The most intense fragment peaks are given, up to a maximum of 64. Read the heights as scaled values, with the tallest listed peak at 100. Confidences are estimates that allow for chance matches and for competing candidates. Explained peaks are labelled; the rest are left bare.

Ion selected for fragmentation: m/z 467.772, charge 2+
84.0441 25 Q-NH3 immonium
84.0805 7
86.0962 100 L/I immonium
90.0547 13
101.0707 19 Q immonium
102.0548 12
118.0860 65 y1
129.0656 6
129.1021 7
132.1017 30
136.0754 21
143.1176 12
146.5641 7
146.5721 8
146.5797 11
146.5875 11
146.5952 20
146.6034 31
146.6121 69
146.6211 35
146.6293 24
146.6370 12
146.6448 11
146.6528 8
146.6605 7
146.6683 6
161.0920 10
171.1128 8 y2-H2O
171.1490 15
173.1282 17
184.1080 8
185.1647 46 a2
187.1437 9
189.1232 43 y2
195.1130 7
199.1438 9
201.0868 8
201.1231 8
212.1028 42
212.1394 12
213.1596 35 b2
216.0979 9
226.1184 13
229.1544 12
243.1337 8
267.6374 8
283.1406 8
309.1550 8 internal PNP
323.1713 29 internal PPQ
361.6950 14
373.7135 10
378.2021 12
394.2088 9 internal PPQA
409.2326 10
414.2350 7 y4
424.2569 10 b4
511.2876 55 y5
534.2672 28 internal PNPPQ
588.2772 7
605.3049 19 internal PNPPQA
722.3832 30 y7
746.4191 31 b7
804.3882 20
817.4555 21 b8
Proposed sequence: VLPNPPQAV
How sure: very strong
Calculated monoisotopic mass: 933.5284 Da | Explained intensity: 48% | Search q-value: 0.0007 | From protein: Spindle and kinetochore-associated protein 3 (SKA3, Q8IX90) | Location: 171-179 | Organism: Homo sapiens | Order not shown by the fragments: V1-L2, P3-N4, P6-Q7

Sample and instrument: The sample originates from Homo sapiens. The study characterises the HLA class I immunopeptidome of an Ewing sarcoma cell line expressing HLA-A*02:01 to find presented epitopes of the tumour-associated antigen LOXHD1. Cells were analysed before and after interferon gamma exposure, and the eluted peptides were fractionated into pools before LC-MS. Sample conditions: run type: fraction series; strain: SK-N-MC expressing HLA-A*02:01; material: cells; health: Ewing sarcoma; treatment: interferon gamma; dose: 100 IU/mL; time: 24 h; extract: HLA class I peptides (bb7.2 immunoprecipitation); fraction: 5. Undigested sample; no protease applied. Run on Orbitrap Fusion, fragmented with HCD.